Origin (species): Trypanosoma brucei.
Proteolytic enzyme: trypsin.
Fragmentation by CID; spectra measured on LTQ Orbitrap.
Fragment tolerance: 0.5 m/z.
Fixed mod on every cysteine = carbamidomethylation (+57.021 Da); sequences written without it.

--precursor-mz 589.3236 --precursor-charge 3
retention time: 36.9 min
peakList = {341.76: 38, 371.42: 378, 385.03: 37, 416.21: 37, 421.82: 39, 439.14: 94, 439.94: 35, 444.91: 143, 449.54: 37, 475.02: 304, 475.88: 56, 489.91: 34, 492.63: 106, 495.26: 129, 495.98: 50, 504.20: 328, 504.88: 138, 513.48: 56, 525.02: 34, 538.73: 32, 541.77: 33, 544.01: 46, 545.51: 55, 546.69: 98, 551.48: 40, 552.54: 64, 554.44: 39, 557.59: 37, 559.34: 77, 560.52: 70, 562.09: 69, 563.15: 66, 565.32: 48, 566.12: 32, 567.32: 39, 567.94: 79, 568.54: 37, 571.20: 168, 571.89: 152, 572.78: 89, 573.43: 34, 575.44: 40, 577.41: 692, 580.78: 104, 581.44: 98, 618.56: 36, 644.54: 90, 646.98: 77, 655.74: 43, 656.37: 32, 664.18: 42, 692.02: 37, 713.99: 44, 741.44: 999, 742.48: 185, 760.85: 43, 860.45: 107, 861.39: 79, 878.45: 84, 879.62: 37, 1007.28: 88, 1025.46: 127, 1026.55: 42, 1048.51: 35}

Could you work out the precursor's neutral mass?
Using (m/z − 1.00728) × 3, the mass is 1764.949 Da.

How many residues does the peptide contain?
Residues: 15.

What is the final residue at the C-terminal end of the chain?
Arginine, R.

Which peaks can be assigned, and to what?
y3 +IQR = 416.21; y5 +VE = 644.54; y6 +P = 741.44; y6²⁺ = 371.42; y7²⁺ +F = 444.91; y8²⁺ +T = 495.26; b8 = 878.45; b9 +F = 1025.46; b8-H2O = 860.45; b9-H2O²⁺ = 504.20; y6 M+1 = 742.48; b8 M+1 = 879.62; b9 M+1 = 1026.55

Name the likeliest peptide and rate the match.
#1 QTLLYSATFPVEIQR (99%)

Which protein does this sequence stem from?
Probable eukaryotic initiation factor 4A (Tb10.61.2130, Q388E8), residues 349 to 363.

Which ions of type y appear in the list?
y3, y5, y6, y7 and y8.

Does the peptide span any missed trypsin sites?
There are none.

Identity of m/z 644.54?
m/z 644.54 is assigned as y5, that is, the last 5 residues (VEIQR), charge 1+.